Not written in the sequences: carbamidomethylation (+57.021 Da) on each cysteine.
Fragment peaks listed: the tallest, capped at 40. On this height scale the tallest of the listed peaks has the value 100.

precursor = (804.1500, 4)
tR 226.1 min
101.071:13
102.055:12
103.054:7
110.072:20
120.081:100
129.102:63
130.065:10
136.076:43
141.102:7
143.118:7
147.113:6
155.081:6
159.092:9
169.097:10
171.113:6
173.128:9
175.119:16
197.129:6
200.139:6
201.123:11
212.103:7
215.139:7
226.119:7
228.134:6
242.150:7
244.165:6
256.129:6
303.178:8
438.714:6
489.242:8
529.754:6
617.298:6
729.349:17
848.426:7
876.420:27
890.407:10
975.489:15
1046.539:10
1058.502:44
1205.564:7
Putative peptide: DGRSEIAFVATGTNLSLQFFPASWQGEQR at M+1
How sure: fairly high, 85%
Alternatives: none in contention
Modifications: none | Elemental formula: C143H214N40O45 | Calculated monoisotopic mass: 3211.5687 Da | Explained intensity: 66% | Taxon: Homo sapiens | Measured neutral mass: 3212.571 Da (M+1 peak) | Residues the ladder does not order: D1-A7, A10-F19, P21-A22, S23-W24, G26-E27
Assigned peaks: 101.071: imm(Q) | 102.055: imm(E) | 120.081: imm(F) | 141.102: int(PA-CO) | 143.118: int(VA-CO) | 159.092: imm(W) | 169.097: int(PA) | 171.113: int(VA) | 173.128: int(LS-CO) | 175.119: y1 | 200.139: int(NL-CO) | 201.123: int(LS) | 228.134: int(NL) | 242.150: int(LQ) | 256.129: int(PAS) | 303.178: y2 | 438.714: b8^2 | 489.242: y4 | 529.754: y9^2 | 617.298: y5 | 729.349: b7 | 848.426: a8 | 876.420: b8 | 890.407: y7 | 975.489: b9 | 1058.502: y9 | 1205.564: y10

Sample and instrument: In terms of species, the sample is from Homo sapiens. Sample details: material: peripheral blood mononuclear cells; treatment: inflammatory stimulation plus dexamethasone; extract: nuclear proteins; method: Q Exactive LC-MS/MS. The sample was digested using trypsin. Fragmentation used: HCD.